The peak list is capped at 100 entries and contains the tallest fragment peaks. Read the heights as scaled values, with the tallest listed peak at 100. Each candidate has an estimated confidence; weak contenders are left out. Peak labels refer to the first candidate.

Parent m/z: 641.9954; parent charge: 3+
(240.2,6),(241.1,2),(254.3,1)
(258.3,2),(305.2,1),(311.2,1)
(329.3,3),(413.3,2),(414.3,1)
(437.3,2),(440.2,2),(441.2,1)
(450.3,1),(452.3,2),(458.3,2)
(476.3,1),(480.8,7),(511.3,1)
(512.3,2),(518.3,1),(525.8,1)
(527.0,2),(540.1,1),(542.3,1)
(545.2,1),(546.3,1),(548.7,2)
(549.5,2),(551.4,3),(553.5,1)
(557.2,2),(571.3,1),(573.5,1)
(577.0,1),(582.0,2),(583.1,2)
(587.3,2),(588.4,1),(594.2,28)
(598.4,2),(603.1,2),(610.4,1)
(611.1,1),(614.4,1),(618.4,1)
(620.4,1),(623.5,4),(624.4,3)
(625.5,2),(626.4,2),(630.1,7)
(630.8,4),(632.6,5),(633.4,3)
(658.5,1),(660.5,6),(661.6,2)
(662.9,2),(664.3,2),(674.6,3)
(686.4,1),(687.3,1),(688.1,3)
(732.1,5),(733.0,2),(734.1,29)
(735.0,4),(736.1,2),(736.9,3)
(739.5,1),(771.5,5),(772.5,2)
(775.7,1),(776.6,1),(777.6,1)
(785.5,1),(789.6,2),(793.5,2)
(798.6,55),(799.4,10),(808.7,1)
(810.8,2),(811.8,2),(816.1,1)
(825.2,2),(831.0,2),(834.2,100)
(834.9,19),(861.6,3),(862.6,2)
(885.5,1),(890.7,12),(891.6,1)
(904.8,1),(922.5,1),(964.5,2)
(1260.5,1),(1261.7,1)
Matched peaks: 480.8: y9(2+); 603.1: y11(2+) +IM; 660.5: y12(2+) +D; 734.1: y13(2+) +F; 798.6: y14(2+) +E; 834.2: y15(2+) +A; 890.7: y16(2+) +I; 329.3: b4; 458.3: b5 +E; 240.2: b3-H2O; 440.2: b5-H2O; 594.2: y16(3+) or y11-H2O(2+)
Match: GSIAEFDIMSGKDVVVEK
Match confidence: 0.99
Modifications: none; Chemical formula: C84H138N20O29S; Calculated mass: 1922.9659 Da; Matched intensity: 57%; Bonds covered: 7 of 17; Measured neutral mass: 1922.964 Da; Order taken from the database: G1-S2, I8-M9, S10-K18

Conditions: The study's record names Bathymodiolus thermophilus and Bathymodiolus azoricus. Sample details: material: gill tissue. Digestion enzyme: trypsin. The fragment scans are low resolution (about ±0.5 m/z).